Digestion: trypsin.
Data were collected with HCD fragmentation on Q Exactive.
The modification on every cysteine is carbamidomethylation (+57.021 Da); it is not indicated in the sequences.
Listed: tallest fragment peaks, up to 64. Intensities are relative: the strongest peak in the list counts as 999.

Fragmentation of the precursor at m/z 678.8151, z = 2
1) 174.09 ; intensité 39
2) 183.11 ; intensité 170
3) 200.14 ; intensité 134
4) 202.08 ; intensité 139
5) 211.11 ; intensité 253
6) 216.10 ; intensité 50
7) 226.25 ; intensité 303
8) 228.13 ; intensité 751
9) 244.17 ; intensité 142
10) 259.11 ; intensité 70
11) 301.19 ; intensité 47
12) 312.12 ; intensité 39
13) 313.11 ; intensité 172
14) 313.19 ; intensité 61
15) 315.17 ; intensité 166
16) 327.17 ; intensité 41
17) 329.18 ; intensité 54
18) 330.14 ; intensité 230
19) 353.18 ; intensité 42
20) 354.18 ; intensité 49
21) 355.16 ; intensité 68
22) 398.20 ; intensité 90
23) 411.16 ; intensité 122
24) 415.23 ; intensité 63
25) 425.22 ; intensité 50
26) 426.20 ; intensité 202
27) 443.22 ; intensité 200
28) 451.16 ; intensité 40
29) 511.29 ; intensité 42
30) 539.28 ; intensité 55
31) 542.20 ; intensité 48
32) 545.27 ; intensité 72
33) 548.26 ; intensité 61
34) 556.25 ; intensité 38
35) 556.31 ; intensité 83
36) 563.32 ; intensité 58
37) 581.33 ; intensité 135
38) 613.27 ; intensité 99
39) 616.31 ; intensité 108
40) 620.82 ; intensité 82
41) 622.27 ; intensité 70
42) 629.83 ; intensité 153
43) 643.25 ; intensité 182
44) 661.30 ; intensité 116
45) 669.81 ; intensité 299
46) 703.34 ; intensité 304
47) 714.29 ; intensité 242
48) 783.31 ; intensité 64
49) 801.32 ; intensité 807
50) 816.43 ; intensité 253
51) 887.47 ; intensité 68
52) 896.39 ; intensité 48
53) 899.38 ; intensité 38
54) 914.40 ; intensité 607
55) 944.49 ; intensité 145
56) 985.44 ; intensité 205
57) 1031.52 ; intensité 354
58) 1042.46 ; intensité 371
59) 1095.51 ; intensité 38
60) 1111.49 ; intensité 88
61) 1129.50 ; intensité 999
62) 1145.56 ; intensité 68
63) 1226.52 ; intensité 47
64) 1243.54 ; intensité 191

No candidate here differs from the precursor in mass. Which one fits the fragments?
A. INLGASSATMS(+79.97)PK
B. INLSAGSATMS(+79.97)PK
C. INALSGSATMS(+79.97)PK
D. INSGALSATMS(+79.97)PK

D - INSGALSATMS(+79.97)PK. Looking at matched b and y ions, we get 11 for A, 11 for B, 11 for C and 16 for D.

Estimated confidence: secure
Explained peaks:
mz,ion
1129.50,y11
801.32,y7
228.13,b2
914.40,y8
1042.46,y10
1031.52,y11-H3PO4
703.34,y7-H3PO4
669.81,precursor-H2O²⁺
816.43,y8-H3PO4
211.11,b2-NH3
714.29,y6
330.14,internal NSGA
985.44,y9
426.20,b5-NH3
443.22,b5
1243.54,y12
643.25,y5
315.17,b3
629.83,precursor-H3PO4²⁺
944.49,y10-H3PO4
244.17,y2
202.08,internal NS
200.14,a2
411.16,y3
616.31,y6-H3PO4
613.27,y12-H2O²⁺
1111.49,y11-H2O
556.31,b6
545.27,y5-H3PO4
622.27,y12²⁺
259.11,internal NSG
355.16,b4-NH3
887.47,y9-H3PO4
1145.56,y12-H3PO4
783.31,y7-H2O
415.23,a5
313.19,y3-H3PO4
539.28,b6-NH3
329.18,internal SGAL
216.10,internal SGA
425.22,b5-H2O
354.18,b4-H2O
896.39,y8-H2O
542.20,y4
1226.52,y12-NH3
174.09,internal NS-CO
556.25,y11-H2O²⁺